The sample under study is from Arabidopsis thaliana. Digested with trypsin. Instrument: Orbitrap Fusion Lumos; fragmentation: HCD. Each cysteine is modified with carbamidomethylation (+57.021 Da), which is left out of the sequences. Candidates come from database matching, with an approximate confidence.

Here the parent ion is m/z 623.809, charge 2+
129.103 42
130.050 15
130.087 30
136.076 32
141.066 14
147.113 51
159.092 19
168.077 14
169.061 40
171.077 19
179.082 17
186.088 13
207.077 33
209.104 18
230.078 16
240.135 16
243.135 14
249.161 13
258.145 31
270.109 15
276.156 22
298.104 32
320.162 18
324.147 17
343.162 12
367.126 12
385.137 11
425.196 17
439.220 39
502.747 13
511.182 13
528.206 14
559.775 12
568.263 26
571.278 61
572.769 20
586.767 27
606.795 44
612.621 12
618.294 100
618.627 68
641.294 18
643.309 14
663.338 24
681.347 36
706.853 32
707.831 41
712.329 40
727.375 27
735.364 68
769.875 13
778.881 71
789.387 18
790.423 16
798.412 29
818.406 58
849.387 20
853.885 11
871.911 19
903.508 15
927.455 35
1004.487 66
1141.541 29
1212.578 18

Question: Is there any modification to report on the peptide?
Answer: Yes. Modification(s): carbamylation on the N-terminus.

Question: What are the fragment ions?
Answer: {"147.113": "y1", "129.103": "y1-H2O", "927.455": "y9", "207.077": "b1", "136.076": "imm Y", "130.087": "y1-NH3", "798.412": "y8", "727.375": "y7", "320.162": "b2", "179.082": "a1"}

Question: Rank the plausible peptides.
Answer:
  [Carbamyl]-YIEAGVSEHAK | very likely